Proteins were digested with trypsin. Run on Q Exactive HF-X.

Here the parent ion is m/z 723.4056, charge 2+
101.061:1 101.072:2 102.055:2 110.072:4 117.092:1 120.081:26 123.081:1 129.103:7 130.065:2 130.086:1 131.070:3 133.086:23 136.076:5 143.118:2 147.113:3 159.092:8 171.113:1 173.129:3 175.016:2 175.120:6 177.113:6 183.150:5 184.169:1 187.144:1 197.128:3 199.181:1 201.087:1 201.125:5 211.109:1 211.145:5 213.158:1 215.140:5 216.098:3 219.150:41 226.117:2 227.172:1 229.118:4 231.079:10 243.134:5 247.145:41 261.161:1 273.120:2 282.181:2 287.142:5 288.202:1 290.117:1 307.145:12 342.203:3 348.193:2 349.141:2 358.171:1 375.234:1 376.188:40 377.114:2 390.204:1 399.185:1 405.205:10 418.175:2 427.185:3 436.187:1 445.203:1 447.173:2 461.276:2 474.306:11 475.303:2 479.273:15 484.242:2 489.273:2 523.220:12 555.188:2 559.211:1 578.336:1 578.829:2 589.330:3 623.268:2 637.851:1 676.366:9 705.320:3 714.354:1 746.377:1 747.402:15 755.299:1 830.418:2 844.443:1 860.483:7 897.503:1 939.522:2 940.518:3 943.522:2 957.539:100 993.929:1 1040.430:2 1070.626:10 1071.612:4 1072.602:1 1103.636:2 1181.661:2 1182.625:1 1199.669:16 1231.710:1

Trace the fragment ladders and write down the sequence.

The neutral mass calculated from the precursor m/z 723.4056 and charge 2+ is 1444.797 Da.

Here is the y series, read from the C-terminus and starting from water plus a proton (19.018):
y1 175.120: +156.102 = R
y2 288.202: +113.082 = L/I
y3 375.234: +87.032 = S
y4 474.306: +99.072 = V
y5 589.330: +115.024 = D
y6 676.366: +87.036 = S
y7 747.402: +71.036 = A
y8 860.483: +113.081 = L/I
y9 957.539: +97.056 = P
y10 1070.626: +113.087 = L/I
y11 1199.669: +129.043 = E
Subtracting the last y ion from MH+: 246.13 = maybe F + V; order not shown

The b series is read from the N-terminus and starts from a proton (1.007):
b2 247.145: +246.138 = maybe F + V; order not shown
b3 376.188: +129.043 = E
b4 489.273: +113.085 = L/I

These steps get as far as <246.138>ELPLASDVSLR, leaving the gaps open. I and L are not distinguished.

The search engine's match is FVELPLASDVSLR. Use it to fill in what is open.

FV weighs 246.137, for the gap of 246.138.
The peptide's calculated mass is 1444.793 Da.

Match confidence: almost certain, 99%
Assigned peaks: 102.055 [immonium E], 120.081 [immonium F], 173.129 [internal SL-CO], 175.120 [y1], 183.150 [internal LP-CO], 201.125 [internal SL], 211.109 [internal VE-H2O], 211.145 [internal LP], 215.140 [internal EL-CO], 219.150 [a2], 229.118 [internal VE], 243.134 [internal EL], 247.145 [b2], 282.181 [internal PLA], 288.202 [y2], 342.203 [internal VEL], 348.193 [a3], 375.234 [y3], 376.188 [b3], 461.276 [a4], 474.306 [y4], 479.273 [y9(2+)], 484.242 [internal PLASD], 489.273 [b4], 589.330 [y5], 676.366 [y6], 747.402 [y7], 860.483 [y8], 939.522 [y9-H2O], 940.518 [y9-NH3], 957.539 [y9], 1070.626 [y10], 1181.661 [y11-H2O], 1199.669 [y11]